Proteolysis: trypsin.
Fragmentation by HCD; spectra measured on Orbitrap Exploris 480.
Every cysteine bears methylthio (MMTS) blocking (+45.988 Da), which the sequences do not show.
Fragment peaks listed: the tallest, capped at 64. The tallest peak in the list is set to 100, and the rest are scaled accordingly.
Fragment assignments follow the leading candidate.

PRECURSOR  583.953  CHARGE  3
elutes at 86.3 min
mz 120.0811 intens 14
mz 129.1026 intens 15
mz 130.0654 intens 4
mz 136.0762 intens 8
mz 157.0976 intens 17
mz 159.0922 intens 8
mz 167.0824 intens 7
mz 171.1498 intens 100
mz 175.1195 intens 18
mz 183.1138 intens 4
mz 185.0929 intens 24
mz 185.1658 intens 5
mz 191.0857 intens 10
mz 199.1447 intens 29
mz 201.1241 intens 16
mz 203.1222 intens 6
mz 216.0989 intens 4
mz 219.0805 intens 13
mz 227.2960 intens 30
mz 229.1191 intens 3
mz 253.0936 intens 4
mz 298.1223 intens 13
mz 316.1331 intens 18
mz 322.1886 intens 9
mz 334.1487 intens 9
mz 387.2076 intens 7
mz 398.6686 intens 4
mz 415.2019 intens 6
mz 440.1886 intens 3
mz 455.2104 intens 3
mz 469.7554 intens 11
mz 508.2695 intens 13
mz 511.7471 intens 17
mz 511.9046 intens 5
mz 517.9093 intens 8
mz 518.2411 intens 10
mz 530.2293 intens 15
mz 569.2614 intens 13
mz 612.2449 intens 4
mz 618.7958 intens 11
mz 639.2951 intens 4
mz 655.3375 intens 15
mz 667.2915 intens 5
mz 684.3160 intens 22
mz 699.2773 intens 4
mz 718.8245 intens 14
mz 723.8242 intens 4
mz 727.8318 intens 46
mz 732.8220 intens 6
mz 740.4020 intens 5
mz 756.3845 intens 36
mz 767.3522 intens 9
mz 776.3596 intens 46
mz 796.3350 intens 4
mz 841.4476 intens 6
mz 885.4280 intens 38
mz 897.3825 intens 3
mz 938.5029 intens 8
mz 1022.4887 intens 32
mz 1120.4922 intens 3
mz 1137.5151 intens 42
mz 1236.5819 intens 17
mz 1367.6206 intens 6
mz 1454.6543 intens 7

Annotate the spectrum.
175.1195 (y1+ +R), 322.1886 (y2+ +F), 508.2695 (y3+ +W), 655.3375 (y4+ +F), 756.3845 (y5+ +T), 885.4280 (y6+ +E), 1022.4887 (y7+ +H), 511.7471 (y7++), 1137.5151 (y8+ +D), 569.2614 (y8++), 1236.5819 (y9+ +V), 618.7958 (y9++), 1367.6206 (y10+ +M), 684.3160 (y10++), 1454.6543 (y11+ +S), 727.8318 (y11++), 776.3596 (y12++ +P), 517.9093 (y12+++), 199.1447 (b2+ +VV), 1120.4922 (y8-NH3+), 718.8245 (y11-H2O++), 767.3522 (y12-H2O++), 171.1498 (a2+), 157.0976 (internal PS-CO), 167.0824 (internal PS-H2O), 185.0929 (internal PS), 191.0857 (internal SM-CO), 219.0805 (internal SM), 253.0936 (internal DH), 298.1223 (internal PSM-H2O), 316.1331 (internal PSM), 415.2019 (internal VPSM), 530.2293 (internal PSMVD), 667.2915 (internal PSMVDH), 120.0811 (imm(F)), 159.0922 (imm(W)), 518.2411 (y12+++ 13C)

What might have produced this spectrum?
- VVPSMVDHETFWFR - 0.99